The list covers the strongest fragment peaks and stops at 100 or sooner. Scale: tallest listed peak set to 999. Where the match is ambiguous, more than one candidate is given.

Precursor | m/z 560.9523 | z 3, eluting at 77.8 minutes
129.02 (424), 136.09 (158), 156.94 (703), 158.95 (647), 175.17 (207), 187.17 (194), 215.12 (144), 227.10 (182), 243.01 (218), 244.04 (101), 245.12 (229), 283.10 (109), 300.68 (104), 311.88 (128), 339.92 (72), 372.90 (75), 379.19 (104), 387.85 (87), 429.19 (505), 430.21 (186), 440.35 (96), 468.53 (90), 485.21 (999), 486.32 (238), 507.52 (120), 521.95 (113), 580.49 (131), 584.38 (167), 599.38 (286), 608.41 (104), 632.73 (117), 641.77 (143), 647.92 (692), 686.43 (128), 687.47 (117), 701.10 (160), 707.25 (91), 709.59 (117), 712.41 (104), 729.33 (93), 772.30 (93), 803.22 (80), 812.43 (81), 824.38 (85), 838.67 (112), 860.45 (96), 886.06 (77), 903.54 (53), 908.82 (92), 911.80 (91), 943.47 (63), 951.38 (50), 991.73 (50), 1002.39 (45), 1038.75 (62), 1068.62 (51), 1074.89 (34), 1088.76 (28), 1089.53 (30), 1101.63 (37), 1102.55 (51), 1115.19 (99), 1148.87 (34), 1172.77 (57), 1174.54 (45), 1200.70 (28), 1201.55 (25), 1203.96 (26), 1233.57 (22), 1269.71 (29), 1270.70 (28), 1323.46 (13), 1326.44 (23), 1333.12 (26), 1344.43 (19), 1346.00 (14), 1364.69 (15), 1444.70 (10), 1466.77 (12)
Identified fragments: y1 at 175.17, y4^2+ at 243.01, y13 at 1466.77, b2 at 215.12, b4 at 429.19, b9^2+ at 485.21, b11^2+ at 599.38, b12^2+ at 647.92, y1-18 at 156.94, y5-18 at 580.49, a2 at 187.17, imm. Y at 136.09, b4 iso1 at 430.21
Putative peptide: TILTGDCCYINPLVR
Confidence in the match: 40%
Runners-up: another sequence or form (60%)
Measured neutral mass: 1679.835 Da

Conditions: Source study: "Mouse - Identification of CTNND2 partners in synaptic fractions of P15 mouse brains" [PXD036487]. The specimen is from Mus musculus. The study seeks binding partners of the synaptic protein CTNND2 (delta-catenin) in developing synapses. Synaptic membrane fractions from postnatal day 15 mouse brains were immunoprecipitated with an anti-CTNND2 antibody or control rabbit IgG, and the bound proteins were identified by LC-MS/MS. Enzymatic digestion was performed using trypsin. Instrument and fragmentation method: Orbitrap Fusion, HCD. MS2 resolution: low (0.5 m/z tolerance).